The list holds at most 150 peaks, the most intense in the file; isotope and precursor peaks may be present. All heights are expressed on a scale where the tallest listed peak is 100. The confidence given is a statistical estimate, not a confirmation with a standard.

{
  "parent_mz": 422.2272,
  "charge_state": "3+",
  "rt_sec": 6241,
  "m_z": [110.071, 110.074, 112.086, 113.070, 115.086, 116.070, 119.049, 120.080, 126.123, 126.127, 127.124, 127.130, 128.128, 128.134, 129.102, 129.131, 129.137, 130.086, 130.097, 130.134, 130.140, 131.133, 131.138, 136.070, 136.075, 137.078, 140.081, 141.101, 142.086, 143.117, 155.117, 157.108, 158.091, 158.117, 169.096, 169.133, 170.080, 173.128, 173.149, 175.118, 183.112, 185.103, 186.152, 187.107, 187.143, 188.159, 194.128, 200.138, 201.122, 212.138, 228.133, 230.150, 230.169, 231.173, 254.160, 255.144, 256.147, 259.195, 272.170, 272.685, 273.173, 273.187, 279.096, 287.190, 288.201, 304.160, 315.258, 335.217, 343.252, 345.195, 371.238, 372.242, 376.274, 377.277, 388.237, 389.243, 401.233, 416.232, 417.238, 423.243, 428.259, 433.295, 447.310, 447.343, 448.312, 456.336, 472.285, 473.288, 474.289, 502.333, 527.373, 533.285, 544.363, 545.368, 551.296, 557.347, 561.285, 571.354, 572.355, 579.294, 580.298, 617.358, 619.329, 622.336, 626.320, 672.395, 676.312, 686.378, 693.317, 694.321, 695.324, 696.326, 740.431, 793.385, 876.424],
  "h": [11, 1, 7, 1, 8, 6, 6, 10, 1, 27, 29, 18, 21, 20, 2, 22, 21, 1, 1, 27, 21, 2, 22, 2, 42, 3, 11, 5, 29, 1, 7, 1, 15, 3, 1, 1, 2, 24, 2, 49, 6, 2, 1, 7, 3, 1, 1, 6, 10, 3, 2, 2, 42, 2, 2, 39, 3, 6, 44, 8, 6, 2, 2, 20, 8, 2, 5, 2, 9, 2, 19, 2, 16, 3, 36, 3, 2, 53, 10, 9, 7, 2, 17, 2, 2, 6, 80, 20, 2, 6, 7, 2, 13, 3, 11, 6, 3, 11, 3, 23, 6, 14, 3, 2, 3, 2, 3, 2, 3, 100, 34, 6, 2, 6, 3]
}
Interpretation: (tmt)-GEYDVTVPR, 99%
Modified residues: a TMT 6/10/11-plex tag on the N-terminus; Monoisotopic mass: 1263.6662 Da; Mass error: -5.1 ppm; Explained intensity: 76%; Bond coverage: 8 of 8; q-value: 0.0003
Annotation:
- 112.086: immonium R-17
- 126.123: reporter ion
- 126.127: reporter ion
- 127.124: reporter ion
- 127.130: reporter ion
- 128.128: reporter ion
- 128.134: reporter ion
- 129.131: reporter ion
- 129.137: reporter ion
- 130.134: reporter ion
- 130.140: reporter ion
- 131.133: reporter ion
- 131.138: reporter ion
- 136.075: immonium Y
- 137.078: immonium Y+i
- 157.108: y1-18
- 158.091: y1-17
- 173.128: internal-VT-28
- 175.118: y1
- 183.112: internal-VT-18
- 201.122: internal-VT
- 228.133: y4-17(2+)
- 230.169: tag ion
- 231.173: tag ion+i
- 254.160: y2-18
- 255.144: y2-17
- 256.147: y2-17+i
- 259.195: a1
- 272.170: y2
- 273.173: y2+i
- 279.096: internal-YD
- 287.190: b1
- 371.238: y3
- 372.242: y3+i
- 388.237: a2
- 389.243: a2+i
- 416.232: b2
- 417.238: b2+i
- 472.285: y4
- 473.288: y4+i
- 474.289: y4+2i
- 551.296: a3
- 561.285: b3-18
- 571.354: y5
- 572.355: y5+i
- 579.294: b3
- 580.298: b3+i
- 676.312: b4-18
- 686.378: y6
- 694.321: b4
- 695.324: b4+i
- 696.326: b4+2i
- 793.385: b5
- 876.424: b6-18

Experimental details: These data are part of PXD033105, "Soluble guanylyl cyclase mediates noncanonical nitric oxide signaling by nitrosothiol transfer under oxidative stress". The study's record names Mus musculus and Rattus norvegicus. The study asks how soluble guanylyl cyclase (GC1) alpha subunit transfers nitrosothiols to other proteins (transnitrosation) under oxidative stress, including to oxidized thioredoxin 1 and RhoA. Cysteine S-nitrosation targets were identified by TMT-labelled quantitative proteomics with biotin-switch enrichment of modified peptides. enzyme=trypsin. What were the spectra measured on? Q Exactive HF.